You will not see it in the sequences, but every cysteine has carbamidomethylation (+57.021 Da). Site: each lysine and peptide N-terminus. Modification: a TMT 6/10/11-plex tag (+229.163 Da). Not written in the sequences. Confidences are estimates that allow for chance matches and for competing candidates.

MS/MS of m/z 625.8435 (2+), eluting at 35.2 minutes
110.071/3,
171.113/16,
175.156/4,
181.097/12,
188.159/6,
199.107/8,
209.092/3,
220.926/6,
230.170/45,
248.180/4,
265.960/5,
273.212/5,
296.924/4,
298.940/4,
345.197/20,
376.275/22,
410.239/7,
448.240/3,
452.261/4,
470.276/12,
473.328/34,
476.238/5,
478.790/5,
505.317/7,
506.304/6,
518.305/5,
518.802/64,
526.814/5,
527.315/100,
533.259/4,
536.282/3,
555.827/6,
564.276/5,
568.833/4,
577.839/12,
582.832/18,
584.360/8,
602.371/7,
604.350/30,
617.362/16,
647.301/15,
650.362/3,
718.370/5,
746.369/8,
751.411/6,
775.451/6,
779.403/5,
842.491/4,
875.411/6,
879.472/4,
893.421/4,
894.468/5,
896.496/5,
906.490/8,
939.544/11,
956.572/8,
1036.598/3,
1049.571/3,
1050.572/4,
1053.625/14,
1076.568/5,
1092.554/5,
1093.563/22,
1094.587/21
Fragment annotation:
230.170: whole tag
345.197: b1
376.275: y1
448.240: a2
476.238: b2
505.317: y2
533.259: b3
647.301: b4
718.370: a5
746.369: b5
775.451: y5
875.411: b6
906.490: y6
Interpretation: DMGNVEK, probability 0.90
Modifications: only the fixed ones
Calculated mass: 1249.6742 Da
Precursor mass error: -1.4 ppm
Matched intensity: 21%

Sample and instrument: The sample was digested using trypsin.